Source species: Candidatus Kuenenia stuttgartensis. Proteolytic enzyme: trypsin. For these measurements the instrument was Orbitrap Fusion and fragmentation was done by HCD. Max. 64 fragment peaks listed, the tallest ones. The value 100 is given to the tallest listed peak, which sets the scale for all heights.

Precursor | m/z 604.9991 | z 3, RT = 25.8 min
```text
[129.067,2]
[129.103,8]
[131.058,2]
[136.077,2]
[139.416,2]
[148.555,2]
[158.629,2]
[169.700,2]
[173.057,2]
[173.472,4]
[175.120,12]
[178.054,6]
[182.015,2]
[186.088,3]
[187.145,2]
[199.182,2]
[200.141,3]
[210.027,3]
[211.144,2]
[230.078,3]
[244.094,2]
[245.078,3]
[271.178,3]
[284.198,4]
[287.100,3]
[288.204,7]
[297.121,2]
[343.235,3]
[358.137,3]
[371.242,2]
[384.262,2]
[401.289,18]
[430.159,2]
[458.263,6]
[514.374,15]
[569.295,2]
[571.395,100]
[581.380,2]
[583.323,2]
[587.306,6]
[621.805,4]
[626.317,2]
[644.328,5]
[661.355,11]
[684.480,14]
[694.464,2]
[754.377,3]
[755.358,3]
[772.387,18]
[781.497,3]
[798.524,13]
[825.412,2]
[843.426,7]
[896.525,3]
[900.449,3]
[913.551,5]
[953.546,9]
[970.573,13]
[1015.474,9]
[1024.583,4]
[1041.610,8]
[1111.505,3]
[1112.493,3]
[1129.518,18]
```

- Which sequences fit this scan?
  KTLDEGQAGDNLGLLLR (secure)

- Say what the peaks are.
  y1	175.120
y2	288.204
y3	401.289
y4	514.374
y5	571.395
y6	684.480
y7	798.524
y8	913.551
y9	970.573
y10	1041.610
b3	343.235
b4	458.263
b5	587.306
b6	644.328
b7	772.387
b8	843.426
b9	900.449
b10	1015.474
b11	1129.518
b12²⁺	621.805
y2-NH3	271.178
y3-NH3	384.262
y7-NH3	781.497
y8-NH3	896.525
y9-NH3	953.546
y10-NH3	1024.583
b5-H2O	569.295
b6-H2O	626.317
b7-H2O	754.377
b7-NH3	755.358
b8-H2O	825.412
b11-H2O	1111.505
b11-NH3	1112.493
int. AG	129.067
int. GD	173.057
int. GQ	186.088
int. DN	230.078
int. AGD	244.094
int. DE	245.078
int. LGL	284.198
int. GDN	287.100
int. AGDN	358.137
int. DEGQ	430.159